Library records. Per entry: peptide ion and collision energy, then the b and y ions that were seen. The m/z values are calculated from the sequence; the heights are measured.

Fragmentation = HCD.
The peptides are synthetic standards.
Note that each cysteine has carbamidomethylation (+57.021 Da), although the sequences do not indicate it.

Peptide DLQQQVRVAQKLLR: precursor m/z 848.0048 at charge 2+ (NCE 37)
175.119 = 65% "y1+",
229.118 = 15% "b2+",
288.203 = 10% "y2+",
357.177 = 16% "b3+",
401.287 = 8% "y3+",
485.235 = 9% "b4+",
492.327 = 1% "y8++",
529.382 = 7% "y4+",
541.861 = 4% "y9++",
605.891 = 5% "y10++",
613.294 = 6% "b5+",
647.865 = 2% "b11++",
657.441 = 7% "y5+",
669.920 = 5% "y11++",
704.407 = 15% "b12++",
712.362 = 3% "b6+",
728.478 = 17% "y6+",
733.949 = 6% "y12++",
760.949 = 5% "b13++",
790.491 = 100% "y13++",
827.546 = 23% "y7+",
868.464 = 8% "b7+",
1038.569 = 6% "b9+",
1166.628 = 10% "b10+",
1294.723 = 5% "b11+",
1407.807 = 2% "b12+",
1520.891 = 2% "b13+"

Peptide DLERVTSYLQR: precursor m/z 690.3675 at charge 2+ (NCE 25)
175.119 = 12% "y1+",
229.118 = 1% "b2+",
416.262 = 2% "y3+",
511.791 = 20% "y8++",
514.262 = 5% "b4+",
576.312 = 3% "y9++",
632.854 = 100% "y10++",
714.378 = 2% "b6+",
767.405 = 7% "y6+",
801.410 = 2% "b7+",
866.473 = 7% "y7+",
964.473 = 4% "b8+",
1077.557 = 7% "b9+",
1205.616 = 11% "b10+"

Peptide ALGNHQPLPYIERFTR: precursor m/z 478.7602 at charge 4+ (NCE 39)
175.119 = 19% "y1+",
185.128 = 9% "b2+",
242.150 = 1% "b3+",
276.167 = 3% "y2+",
290.172 = 7% "y4++",
311.159 = 1% "b6++",
354.693 = 1% "y5++",
359.685 = 1% "b7++",
361.198 = 2% "y8+++",
411.235 = 3% "y6++",
423.235 = 6% "y3+",
492.767 = 8% "y7++",
519.616 = 1% "y12+++",
541.293 = 100% "y8++",
546.285 = 2% "b10++",
546.291 = 2% "b14+++",
576.637 = 1% "y14+++",
579.336 = 3% "y4+",
597.835 = 9% "y9++",
614.332 = 1% "y15+++",
621.310 = 13% "b6+",
646.362 = 69% "y10++",
708.379 = 1% "y5+",
710.391 = 8% "y11++",
718.363 = 2% "b7+",
745.399 = 1% "b13++",
778.920 = 1% "y12++",
821.463 = 1% "y6+",
864.452 = 1% "y14++",
984.526 = 1% "y7+",
1081.579 = 6% "y8+",
1194.663 = 1% "y9+"

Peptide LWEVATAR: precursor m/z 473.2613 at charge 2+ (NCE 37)
175.119 = 34% "y1+",
246.156 = 2% "y2+",
300.171 = 20% "b2+",
347.204 = 7% "y3+",
418.241 = 24% "y4+",
429.213 = 3% "b3+",
517.309 = 46% "y5+",
646.352 = 100% "y6+",
832.431 = 18% "y7+"

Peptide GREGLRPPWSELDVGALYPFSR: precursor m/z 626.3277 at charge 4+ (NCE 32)
175.119 = 7% "y1+",
253.640 = 22% "y4++",
335.171 = 6% "y5++",
409.219 = 8% "y3+",
506.272 = 100% "y4+",
633.323 = 11% "b11++",
669.336 = 49% "y5+",
683.854 = 2% "y12++",
689.865 = 4% "b12++",
747.378 = 92% "b13++",
782.420 = 20% "y6+",
796.913 = 5% "b14++",
825.423 = 61% "b15++",
853.457 = 7% "y7+",
860.942 = 80% "b16++",
910.478 = 12% "y8+",
917.484 = 37% "b17++",
999.016 = 5% "b18++"

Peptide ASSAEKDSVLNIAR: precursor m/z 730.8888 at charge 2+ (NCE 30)
159.076 = 10% "b2+",
175.119 = 18% "y1+",
246.108 = 7% "b3+",
246.156 = 12% "y2+",
317.146 = 10% "b4+",
359.240 = 6% "y3+",
446.188 = 13% "b5+",
473.283 = 16% "y4+",
508.298 = 24% "y9++",
551.772 = 1% "b11++",
572.820 = 11% "y10++",
574.283 = 4% "b6+",
586.367 = 29% "y5+",
608.338 = 18% "y11++",
651.854 = 45% "y12++",
685.436 = 13% "y6+",
689.310 = 15% "b7+",
695.370 = 28% "y13++",
772.468 = 51% "y7+",
776.342 = 5% "b8+",
875.411 = 5% "b9+",
887.495 = 100% "y8+",
988.495 = 5% "b10+",
1015.589 = 57% "y9+",
1102.537 = 3% "b11+",
1144.632 = 29% "y10+",
1215.669 = 11% "y11+",
1286.659 = 3% "b13+",
1302.701 = 6% "y12+"

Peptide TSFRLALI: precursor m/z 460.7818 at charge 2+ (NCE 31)
132.102 = 47% "y1+",
189.087 = 12% "b2+",
245.186 = 17% "y2+",
246.632 = 1% "b4++",
303.174 = 6% "b5++",
338.692 = 6% "b6++",
492.257 = 14% "b4+",
585.408 = 8% "y5+",
605.341 = 13% "b5+",
676.378 = 100% "b6+",
732.477 = 51% "y6+",
789.462 = 67% "b7+",
819.509 = 28% "y7+"

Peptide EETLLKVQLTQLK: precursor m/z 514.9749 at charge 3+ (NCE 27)
147.113 = 7% "y1+",
259.092 = 8% "b2+",
260.197 = 6% "y2+",
301.697 = 2% "y5++",
360.140 = 1% "b3+",
365.727 = 1% "y6++",
388.255 = 3% "y3+",
415.261 = 3% "y7++",
479.308 = 62% "y8++",
489.303 = 15% "y4+",
535.850 = 100% "y9++",
592.392 = 33% "y10++",
602.387 = 20% "y5+",
642.916 = 62% "y11++",
707.437 = 3% "y12++",
714.403 = 2% "b6+",
730.446 = 17% "y6+",
829.514 = 21% "y7+",
957.609 = 3% "y8+",
1070.693 = 2% "y9+"

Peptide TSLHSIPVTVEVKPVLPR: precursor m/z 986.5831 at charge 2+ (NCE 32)
175.119 = 1% "y1+",
189.087 = 1% "b2+",
272.172 = 2% "y2+",
385.256 = 1% "y3+",
439.230 = 9% "b4+",
526.262 = 18% "b5+",
569.353 = 1% "y10++",
581.377 = 7% "y5+",
639.346 = 10% "b6+",
667.414 = 3% "y12++",
709.472 = 2% "y6+",
723.956 = 1% "y13++",
736.399 = 1% "b7+",
767.472 = 1% "y14++",
808.540 = 3% "y7+",
835.467 = 1% "b8+",
836.001 = 6% "y15++",
892.543 = 1% "y16++",
936.059 = 1% "y17++",
936.515 = 1% "b9+",
937.583 = 4% "y8+",
1035.583 = 1% "b10+",
1036.651 = 3% "y9+",
1137.699 = 5% "y10+",
1164.626 = 1% "b11+",
1236.767 = 2% "y11+",
1263.694 = 1% "b12+",
1333.820 = 100% "y12+",
1391.789 = 1% "b13+",
1446.904 = 9% "y13+",
1533.936 = 13% "y14+",
1670.995 = 1% "y15+",
1700.995 = 1% "b16+",
1798.047 = 1% "b17+"

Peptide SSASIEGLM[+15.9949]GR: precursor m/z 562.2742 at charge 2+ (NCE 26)
175.071 = 13% "b2+",
175.119 = 2% "y1+",
232.140 = 9% "y2+",
246.108 = 9% "b3+",
333.140 = 24% "b4+",
339.666 = 2% "y6++",
379.176 = 12% "y3+",
396.208 = 8% "y7++",
439.724 = 5% "y8++",
446.225 = 7% "b5+",
475.242 = 11% "y9++",
492.260 = 9% "y4+",
518.758 = 2% "y10++",
549.281 = 73% "y5+",
575.267 = 5% "b6+",
632.289 = 1% "b7+",
678.324 = 100% "y6+",
745.373 = 1% "b8+",
791.408 = 27% "y7+",
878.440 = 32% "y8+",
892.408 = 1% "b9+",
949.477 = 11% "y9+",
1036.509 = 1% "y10+"

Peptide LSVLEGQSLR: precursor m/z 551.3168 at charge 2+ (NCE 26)
175.119 = 13% "y1+",
201.123 = 33% "b2+",
288.203 = 8% "y2+",
300.192 = 28% "b3+",
345.182 = 2% "y6++",
375.235 = 9% "y3+",
401.725 = 8% "y7++",
413.276 = 10% "b4+",
451.259 = 21% "y8++",
494.775 = 6% "y9++",
503.294 = 7% "y4+",
542.318 = 18% "b5+",
560.315 = 79% "y5+",
689.358 = 100% "y6+",
727.398 = 8% "b7+",
802.442 = 78% "y7+",
901.510 = 28% "y8+",
988.542 = 18% "y9+"